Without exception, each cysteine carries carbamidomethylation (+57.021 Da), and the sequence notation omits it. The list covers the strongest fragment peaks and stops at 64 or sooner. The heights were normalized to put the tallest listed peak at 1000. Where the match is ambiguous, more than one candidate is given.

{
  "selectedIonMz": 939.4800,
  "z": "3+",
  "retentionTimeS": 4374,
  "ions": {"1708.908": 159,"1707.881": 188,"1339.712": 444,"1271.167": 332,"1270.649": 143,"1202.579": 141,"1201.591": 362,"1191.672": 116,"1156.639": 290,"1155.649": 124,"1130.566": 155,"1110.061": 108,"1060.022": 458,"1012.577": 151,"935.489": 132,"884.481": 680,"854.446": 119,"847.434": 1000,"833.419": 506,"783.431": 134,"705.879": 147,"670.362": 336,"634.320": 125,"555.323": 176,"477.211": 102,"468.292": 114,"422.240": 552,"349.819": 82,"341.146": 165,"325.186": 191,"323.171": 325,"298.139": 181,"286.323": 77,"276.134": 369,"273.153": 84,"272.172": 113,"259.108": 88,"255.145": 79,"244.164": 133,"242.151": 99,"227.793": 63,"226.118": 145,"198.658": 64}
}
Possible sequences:
#1 FQPPQVPDQAPAEAPTEKTEVSPVPR as its M+1 isotope	good
Formula: C125H195N33O41; Calculated mass: 2814.4188 Da; Bonds covered: 11 of 25; Residues whose order the peaks leave open: F1-Q2, P3-V6, P7-A10, P11-E13, P15-E17, E20-V21, P23-V24, P25-R26
Assigned peaks: y2-17 255.145 | b2-17 259.108 | y2 272.172 | b2 276.134 | int. PAE 298.139 | int. QPP 323.171 | int. PQV 325.186 | int. PDQ 341.146 | int. PPQV 422.240 | y4 468.292 | y5 555.323 | int. PPQVPD 634.320 | y12(2+) 670.362 | y13(2+) 705.879 | y7 783.431 | y24(3+) 847.434 | y16(2+) 854.446 | y8 884.481 | y9 1012.577 | y20(2+) 1060.022 | y24(2+) 1270.649 | y12 1339.712 | y16 1707.881

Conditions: Source species: Homo sapiens. Protein digestion was performed with trypsin. Frag. method: HCD.